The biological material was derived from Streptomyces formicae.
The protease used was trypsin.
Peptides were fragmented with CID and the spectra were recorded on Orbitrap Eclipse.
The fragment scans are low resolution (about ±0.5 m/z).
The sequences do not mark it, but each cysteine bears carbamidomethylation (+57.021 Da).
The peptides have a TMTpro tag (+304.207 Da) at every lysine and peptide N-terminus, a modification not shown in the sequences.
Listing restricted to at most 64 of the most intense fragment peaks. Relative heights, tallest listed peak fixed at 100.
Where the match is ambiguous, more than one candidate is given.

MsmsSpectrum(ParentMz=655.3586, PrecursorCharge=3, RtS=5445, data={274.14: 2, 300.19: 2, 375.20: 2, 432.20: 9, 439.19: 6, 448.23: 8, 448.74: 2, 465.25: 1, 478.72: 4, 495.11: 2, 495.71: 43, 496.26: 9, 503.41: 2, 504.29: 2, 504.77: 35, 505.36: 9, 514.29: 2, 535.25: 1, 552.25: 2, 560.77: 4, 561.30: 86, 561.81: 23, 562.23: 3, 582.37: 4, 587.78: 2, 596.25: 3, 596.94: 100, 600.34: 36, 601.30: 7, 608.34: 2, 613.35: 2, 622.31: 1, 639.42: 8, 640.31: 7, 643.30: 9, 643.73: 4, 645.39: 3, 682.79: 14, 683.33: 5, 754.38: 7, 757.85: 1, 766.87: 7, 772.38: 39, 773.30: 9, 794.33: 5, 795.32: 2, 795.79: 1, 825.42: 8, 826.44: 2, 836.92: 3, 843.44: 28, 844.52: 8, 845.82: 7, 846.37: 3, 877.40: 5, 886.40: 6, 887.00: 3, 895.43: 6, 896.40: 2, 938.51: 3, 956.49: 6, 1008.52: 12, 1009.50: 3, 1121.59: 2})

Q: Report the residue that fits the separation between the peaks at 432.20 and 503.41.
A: The gap equals 71.21 and corresponds to alanine (A), which has a residue mass of 71.04.

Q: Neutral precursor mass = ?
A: 1963.054 Da, i.e. (m/z − 1.00728) × 3.

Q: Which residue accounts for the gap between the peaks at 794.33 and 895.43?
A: Observed difference: 101.10. Matching residue: threonine (T). Residue mass: 101.05.

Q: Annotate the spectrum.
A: [(274.14, "y2"), (375.20, "y3"), (432.20, "y4"), (503.41, "y5"), (600.34, "y6"), (772.38, "y8"), (843.44, "y9"), (956.49, "y10"), (478.72, "y10^2+"), (608.34, "b3"), (794.33, "b4"), (895.43, "b5"), (1008.52, "b6"), (504.77, "b6^2+"), (1121.59, "b7"), (561.30, "b7^2+"), (596.94, "b8^2+"), (682.79, "b10^2+"), (766.87, "b12^2+"), (582.37, "y6-H2O"), (639.42, "y7-H2O"), (754.38, "y8-H2O"), (825.42, "y9-H2O"), (938.51, "y10-H2O"), (877.40, "b5-H2O"), (645.39, "b9-H2O^2+"), (836.92, "b14-H2O^2+"), (601.30, "y6 isotope"), (773.30, "y8 isotope"), (795.32, "b4 isotope"), (826.44, "y9-H2O isotope"), (844.52, "y9 isotope"), (896.40, "b5 isotope"), (1009.50, "b6 isotope")]

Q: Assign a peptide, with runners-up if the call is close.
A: AMTWTLLADGPAGTVR
Match probability: 99%
Other possibilities: none close

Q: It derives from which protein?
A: Flagellar hook-length control protein FliK (KY5_7610, A0A291QM47), residues 38 to 53.

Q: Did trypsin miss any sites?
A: No site was missed.